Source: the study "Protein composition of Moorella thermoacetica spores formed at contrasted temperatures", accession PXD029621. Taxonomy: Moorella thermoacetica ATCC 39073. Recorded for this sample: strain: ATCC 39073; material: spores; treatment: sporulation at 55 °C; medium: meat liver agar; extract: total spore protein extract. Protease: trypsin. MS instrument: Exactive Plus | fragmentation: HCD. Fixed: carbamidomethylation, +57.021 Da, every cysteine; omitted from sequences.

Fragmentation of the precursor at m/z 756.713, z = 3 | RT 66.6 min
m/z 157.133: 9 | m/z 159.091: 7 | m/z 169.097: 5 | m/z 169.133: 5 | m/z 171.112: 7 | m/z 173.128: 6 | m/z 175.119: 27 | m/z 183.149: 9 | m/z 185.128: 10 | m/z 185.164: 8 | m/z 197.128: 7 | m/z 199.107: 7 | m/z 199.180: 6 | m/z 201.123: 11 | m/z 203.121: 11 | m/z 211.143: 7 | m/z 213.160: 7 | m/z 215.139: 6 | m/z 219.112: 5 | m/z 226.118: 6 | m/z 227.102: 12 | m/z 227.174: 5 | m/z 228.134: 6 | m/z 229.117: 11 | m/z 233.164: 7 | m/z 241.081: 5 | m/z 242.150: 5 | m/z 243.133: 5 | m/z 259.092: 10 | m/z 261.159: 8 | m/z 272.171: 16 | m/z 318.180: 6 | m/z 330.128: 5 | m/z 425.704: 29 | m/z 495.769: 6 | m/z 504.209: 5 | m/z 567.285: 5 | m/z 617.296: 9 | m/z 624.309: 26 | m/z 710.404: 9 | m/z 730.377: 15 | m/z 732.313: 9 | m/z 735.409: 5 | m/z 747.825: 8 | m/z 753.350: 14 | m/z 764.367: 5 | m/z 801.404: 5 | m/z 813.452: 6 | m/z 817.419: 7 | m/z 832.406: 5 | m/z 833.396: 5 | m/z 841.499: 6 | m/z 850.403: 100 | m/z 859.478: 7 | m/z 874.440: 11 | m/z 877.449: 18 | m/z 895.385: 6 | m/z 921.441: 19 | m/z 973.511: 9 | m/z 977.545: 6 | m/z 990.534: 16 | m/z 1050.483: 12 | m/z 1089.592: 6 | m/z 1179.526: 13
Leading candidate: MDKEIIFLVEEAPEGGYTAR (99%)
Molecular formula: C101H158N24O33S
Intensity explained: 70%
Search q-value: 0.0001
Measured neutral mass: 2267.117 Da
Residues the ladder does not order: M1-E4, G16-A19
Fragment assignments: 850.403 y8, 425.704 y8++, 175.119 y1, 624.309 y6, 921.441 y9, 877.449 b7, 990.534 b8, 730.377 b6, 753.350 y7, 1179.526 y11, 227.102 int PE, 1050.483 y10, 229.117 int VE, 201.123 int VE-CO, 874.440 y16-NH3++, 259.092 int EE, 617.296 b5, 973.511 b8-NH3, 185.164 int LV-CO, 261.159 int IF, 199.107 int PE-CO, 233.164 int IF-CO, 213.160 int LV, 817.419 y15-H2O++, 215.139 int EI-CO, 1089.592 b9, 495.769 b8++, 199.180 int II-CO, 567.285 y5, 227.174 int II, 169.097 int AP, 241.081 int EE-H2O, 504.209 b4, 330.128 int EEA, 243.133 int EI